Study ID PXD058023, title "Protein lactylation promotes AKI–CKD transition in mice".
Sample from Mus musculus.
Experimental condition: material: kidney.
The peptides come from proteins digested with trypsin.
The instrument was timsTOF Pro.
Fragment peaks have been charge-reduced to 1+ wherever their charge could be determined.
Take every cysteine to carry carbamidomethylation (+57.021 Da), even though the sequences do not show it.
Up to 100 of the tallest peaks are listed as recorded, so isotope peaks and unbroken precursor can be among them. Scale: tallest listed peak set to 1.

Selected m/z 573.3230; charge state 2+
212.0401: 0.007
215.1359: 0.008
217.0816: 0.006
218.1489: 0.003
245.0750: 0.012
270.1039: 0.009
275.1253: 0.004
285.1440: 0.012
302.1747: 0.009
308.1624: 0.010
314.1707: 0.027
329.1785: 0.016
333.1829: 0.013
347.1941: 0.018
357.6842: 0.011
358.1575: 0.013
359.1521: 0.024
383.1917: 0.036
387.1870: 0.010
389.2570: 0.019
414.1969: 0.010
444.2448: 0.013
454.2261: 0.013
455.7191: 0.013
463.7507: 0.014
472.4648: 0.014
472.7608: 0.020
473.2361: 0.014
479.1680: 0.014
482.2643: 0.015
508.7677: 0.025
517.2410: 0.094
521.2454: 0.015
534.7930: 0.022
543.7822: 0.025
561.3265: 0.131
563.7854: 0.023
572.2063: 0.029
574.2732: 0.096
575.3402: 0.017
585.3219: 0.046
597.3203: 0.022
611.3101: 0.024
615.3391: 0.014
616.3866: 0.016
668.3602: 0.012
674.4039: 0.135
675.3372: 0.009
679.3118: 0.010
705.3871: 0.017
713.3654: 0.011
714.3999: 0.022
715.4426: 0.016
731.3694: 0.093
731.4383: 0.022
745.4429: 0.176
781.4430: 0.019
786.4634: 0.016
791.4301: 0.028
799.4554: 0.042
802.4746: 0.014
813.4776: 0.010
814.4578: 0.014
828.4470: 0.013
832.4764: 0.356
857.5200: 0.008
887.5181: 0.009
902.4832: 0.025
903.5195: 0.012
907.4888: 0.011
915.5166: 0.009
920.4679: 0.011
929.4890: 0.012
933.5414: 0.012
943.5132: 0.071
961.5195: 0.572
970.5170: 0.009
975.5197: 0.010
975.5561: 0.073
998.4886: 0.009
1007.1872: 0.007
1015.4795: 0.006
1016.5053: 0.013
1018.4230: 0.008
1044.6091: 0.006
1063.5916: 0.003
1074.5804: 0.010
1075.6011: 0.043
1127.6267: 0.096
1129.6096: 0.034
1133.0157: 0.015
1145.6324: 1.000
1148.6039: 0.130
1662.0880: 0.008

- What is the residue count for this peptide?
  10 residues.

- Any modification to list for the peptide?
  Yes (hydroxyisobutyrylation on K7).

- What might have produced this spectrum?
  ALESALK(+86.04)EAK
Certainty: fairly high, 90%

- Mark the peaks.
  217.0816 → int. ES
218.1489 → y2
314.1707 → b3
329.1785 → y3-18
347.1941 → y3
383.1917 → b4-18
454.2261 → b5-18
561.3265 → y4
585.3219 → b6
674.4039 → y5
745.4429 → y6
781.4430 → b7-18
799.4554 → b7
814.4578 → y7-18
832.4764 → y7
943.5132 → y8-18
961.5195 → y8
1145.6324 → parent

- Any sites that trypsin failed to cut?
  There are none.